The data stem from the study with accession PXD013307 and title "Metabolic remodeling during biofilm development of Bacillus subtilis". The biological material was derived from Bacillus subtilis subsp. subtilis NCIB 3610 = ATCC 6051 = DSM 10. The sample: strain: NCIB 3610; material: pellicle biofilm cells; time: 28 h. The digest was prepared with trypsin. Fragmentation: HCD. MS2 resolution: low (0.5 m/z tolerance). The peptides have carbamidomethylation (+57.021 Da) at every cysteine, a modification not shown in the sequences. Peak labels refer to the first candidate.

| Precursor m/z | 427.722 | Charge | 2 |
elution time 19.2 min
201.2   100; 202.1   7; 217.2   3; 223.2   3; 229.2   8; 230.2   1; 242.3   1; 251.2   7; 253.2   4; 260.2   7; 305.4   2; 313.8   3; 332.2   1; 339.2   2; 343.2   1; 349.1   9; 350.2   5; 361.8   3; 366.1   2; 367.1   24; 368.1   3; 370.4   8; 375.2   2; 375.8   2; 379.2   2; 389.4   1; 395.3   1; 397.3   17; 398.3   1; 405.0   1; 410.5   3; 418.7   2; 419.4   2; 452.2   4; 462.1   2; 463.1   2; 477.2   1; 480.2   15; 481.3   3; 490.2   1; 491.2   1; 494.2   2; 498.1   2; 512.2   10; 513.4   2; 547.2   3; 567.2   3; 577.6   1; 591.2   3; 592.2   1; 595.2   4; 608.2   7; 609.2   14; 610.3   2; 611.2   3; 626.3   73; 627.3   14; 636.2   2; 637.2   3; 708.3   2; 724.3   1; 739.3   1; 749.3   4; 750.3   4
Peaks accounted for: y2 +LK at 260.2; y3 +H at 397.3; y4 +D at 512.2; y5 +N at 626.3; b2 +DI at 229.2; b5 +NDH at 595.2; y5-NH3 at 609.2; a2 at 201.2; a5 at 567.2; prec-H2O 2+ at 418.7; y3 isotope at 398.3; y4 isotope at 513.4; y5-NH3 isotope at 610.3; y5 isotope at 627.3
ID: DINDHLK
Match probability: 99%
Mods: none | Molecular formula: C36H59N11O13 | Share of listed intensity explained: 59% | Bond coverage: 4 of 6 | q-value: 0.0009 | Residues whose order the peaks leave open: D1-I2, L6-K7